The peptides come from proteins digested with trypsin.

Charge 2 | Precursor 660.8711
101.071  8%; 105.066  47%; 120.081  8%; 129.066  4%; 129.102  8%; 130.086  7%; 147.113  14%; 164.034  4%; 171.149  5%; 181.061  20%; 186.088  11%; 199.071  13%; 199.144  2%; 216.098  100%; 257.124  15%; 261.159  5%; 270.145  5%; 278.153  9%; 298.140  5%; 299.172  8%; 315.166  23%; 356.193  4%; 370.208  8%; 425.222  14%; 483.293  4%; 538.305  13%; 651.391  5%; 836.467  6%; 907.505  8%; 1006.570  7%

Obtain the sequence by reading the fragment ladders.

Since the precursor at m/z 660.8711 has charge 2+, its neutral mass is 1319.728 Da.

In the y series, reading runs from the C-terminus and begins at water plus a proton (19.018):
y1 147.113: +128.095 = K
y2 278.153: +131.040 = M
y3 425.222: +147.069 = F
y4 538.305: +113.083 = L/I
y5 651.391: +113.086 = L/I
y7 836.467: +185.076 = a gap that could be A + N, or G + Q
y8 907.505: +71.038 = A
y9 1006.570: +99.065 = V
Step from the final y ion to the whole peptide (MH+): 314.16 = a gap that could be K + W

b series, read from the N-terminus, starting from a proton (1.007):
b2 216.098: +215.091 = a gap that could be N + T, or Q + S
b3 315.166: +99.068 = V

Putting the steps together: <215.091>VVA<185.076>LLFMK. This is not a full sequence. L = Leu or Ile.

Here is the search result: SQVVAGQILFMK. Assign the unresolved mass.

SQ weighs 215.091, for the gap of 215.091.
GQ weighs 185.080, for the gap of 185.076.
The whole peptide comes to 1319.727 Da, against 1319.728 measured.

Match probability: 0.99
Interpreted peaks: [(101.071, "Imm-Q"), (120.081, "Imm-F"), (129.066, "internal AG"), (129.102, "y1-H2O"), (130.086, "y1-NH3"), (147.113, "y1"), (171.149, "internal VV-CO"), (186.088, "internal GQ"), (199.071, "b2-NH3"), (199.144, "internal VV"), (216.098, "b2"), (257.124, "internal AGQ"), (261.159, "internal LF"), (278.153, "y2"), (298.140, "b3-NH3"), (299.172, "internal GQI"), (315.166, "b3"), (356.193, "internal VAGQ"), (370.208, "internal AGQI"), (425.222, "y3"), (538.305, "y4"), (651.391, "y5"), (836.467, "y7"), (907.505, "y8"), (1006.570, "y9")]